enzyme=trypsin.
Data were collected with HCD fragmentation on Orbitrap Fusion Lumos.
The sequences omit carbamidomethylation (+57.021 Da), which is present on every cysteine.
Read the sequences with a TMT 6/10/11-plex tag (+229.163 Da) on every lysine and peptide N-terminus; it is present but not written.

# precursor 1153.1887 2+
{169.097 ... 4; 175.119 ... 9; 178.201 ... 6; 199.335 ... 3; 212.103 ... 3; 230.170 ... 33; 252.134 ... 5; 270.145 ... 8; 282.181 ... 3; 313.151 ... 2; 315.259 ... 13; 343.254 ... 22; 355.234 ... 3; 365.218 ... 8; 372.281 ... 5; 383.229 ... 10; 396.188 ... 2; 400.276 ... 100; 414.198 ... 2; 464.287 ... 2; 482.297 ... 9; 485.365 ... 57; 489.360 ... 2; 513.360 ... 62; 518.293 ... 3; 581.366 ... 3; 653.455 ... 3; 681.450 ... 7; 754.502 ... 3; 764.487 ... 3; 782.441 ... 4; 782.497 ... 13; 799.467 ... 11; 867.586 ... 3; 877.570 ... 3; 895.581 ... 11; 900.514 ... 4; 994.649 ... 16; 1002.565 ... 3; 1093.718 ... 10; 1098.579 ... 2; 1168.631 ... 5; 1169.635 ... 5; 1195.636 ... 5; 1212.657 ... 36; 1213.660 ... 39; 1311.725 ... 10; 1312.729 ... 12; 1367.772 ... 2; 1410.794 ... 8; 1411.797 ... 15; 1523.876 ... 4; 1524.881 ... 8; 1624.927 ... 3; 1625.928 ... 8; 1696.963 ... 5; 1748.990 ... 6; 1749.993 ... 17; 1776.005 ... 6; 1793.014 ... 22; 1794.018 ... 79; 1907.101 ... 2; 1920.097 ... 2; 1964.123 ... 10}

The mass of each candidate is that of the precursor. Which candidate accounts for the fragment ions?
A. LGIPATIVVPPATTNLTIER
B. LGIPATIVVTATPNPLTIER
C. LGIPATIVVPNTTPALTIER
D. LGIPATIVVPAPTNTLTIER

C, i.e. LGIPATIVVPNTTPALTIER. Ion types: b and y; matched: 16 for A, 16 for B, 18 for C and 16 for D.

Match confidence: secure, 99%
Fragment ions: 169.10 int(PA), 175.12 y1, 212.10 int(PN), 230.17 intact tag, 252.13 int(PAT-H2O), 270.15 int(PAT), 282.18 int(IPA), 313.15 int(PNT), 315.26 a1, 343.25 b1, 372.28 a2, 383.23 int(IPAT), 400.28 b2, 414.20 int(PNTT), 482.30 int(PATIV), 485.37 a3, 513.36 b3, 518.29 y4, 581.37 int(PATIVV), 653.46 a5, 681.45 b5, 754.50 a6, 764.49 b6-H2O, 782.44 y7-NH3, 782.50 b6, 799.47 y7, 867.59 a7, 877.57 b7-H2O, 895.58 b7, 900.51 y8, 994.65 b8, 1093.72 b9, 1098.58 y10-NH3, 1195.64 y11-NH3, 1212.66 y11, 1213.66 y11 iso1, 1311.73 y12, 1312.73 y12 iso1, 1410.79 y13, 1523.88 y14, 1624.93 y15, 1793.01 y17